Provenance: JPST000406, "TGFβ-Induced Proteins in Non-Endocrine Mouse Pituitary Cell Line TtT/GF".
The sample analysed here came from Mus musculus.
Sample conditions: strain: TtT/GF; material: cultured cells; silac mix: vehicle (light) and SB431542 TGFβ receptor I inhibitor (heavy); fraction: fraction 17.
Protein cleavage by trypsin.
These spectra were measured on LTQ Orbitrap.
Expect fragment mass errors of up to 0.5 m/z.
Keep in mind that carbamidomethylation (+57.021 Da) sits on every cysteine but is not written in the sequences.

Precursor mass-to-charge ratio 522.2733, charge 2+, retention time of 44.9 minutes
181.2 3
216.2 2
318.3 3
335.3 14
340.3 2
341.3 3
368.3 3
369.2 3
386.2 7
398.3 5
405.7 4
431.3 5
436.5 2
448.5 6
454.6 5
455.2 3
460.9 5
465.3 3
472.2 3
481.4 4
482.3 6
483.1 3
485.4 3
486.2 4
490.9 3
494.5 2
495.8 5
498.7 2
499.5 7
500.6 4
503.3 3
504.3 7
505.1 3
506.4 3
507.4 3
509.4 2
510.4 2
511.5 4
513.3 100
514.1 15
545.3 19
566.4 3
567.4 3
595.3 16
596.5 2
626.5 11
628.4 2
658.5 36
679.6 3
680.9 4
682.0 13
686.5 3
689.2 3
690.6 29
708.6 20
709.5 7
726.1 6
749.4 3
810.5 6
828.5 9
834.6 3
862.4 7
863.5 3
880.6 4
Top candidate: TNGILFCGR(+6)
ID confidence: 99%
Alternatives: nothing close
Modifications: a heavy SILAC label on R9; Chemical formula: C38[13C]6H72N14O13S; Precursor error: -0.5 ppm; Bond coverage: 5 of 8
Ions assigned: 513.3 precursor-H2O++; 658.5 y5; 545.3 y4; 828.5 y7; 499.5 b5; 482.3 b5-NH3; 398.3 y3; 481.4 b5-H2O; 181.2 y1; 368.3 b4-H2O; 216.2 b2; 628.4 b6-H2O